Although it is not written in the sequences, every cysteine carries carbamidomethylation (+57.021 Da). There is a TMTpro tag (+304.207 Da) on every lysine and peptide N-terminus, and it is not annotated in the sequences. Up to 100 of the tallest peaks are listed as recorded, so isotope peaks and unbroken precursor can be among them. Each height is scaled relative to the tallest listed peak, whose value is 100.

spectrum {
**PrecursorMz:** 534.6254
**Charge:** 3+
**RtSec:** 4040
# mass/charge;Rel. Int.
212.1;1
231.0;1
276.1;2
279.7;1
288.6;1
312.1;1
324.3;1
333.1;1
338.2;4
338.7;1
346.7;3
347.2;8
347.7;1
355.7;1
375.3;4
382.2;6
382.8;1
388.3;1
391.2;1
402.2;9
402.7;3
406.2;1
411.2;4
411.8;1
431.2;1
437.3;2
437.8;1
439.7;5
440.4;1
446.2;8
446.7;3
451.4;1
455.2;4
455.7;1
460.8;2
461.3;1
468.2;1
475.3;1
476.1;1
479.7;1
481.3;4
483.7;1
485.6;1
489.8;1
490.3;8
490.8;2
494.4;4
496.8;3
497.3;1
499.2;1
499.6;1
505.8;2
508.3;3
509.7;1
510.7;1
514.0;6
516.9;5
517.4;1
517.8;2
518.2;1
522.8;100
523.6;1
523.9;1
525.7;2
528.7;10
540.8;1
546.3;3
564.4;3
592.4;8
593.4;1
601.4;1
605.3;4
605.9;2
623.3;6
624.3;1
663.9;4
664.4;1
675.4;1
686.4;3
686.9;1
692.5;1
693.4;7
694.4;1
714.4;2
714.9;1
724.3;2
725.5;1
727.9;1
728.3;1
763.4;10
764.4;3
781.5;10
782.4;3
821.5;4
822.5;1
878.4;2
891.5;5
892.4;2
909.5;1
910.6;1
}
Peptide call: TWTQGTTFVTR 0.99
Modified residues: only the fixed ones
Formula: C66[13C]7H113N17[15N]2O21
Calculated mass: 1600.8534 Da
Error: +0.6 ppm
Intensity explained: 33%
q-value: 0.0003
Species: Streptomyces formicae
Precursor neutral mass: 1600.854 Da
Residues whose order the peaks leave open: T1-W2, T7-F8
Peaks accounted for: {"276.1": "y2", "375.3": "y3", "439.7": "b5++", "446.2": "y8-H2O++", "455.2": "y8++", "481.3": "b6-H2O++", "490.3": "b6++", "528.7": "parent-H2O+++", "564.4": "a2", "592.4": "b2", "593.4": "b2 iso1", "623.3": "y5", "624.3": "y5 iso1", "663.9": "b9++", "693.4": "b3", "694.4": "b3 iso1", "714.4": "b10++", "763.4": "y7-H2O", "781.5": "y7", "782.4": "y7 iso1", "821.5": "b4", "822.5": "b4 iso1", "891.5": "y8-H2O", "892.4": "y8-H2O iso1"}

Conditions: This one is from Streptomyces formicae. Digestion: trypsin. Data were collected with CID fragmentation on Orbitrap Eclipse. Fragment masses are of low resolution, good to about 0.5 m/z.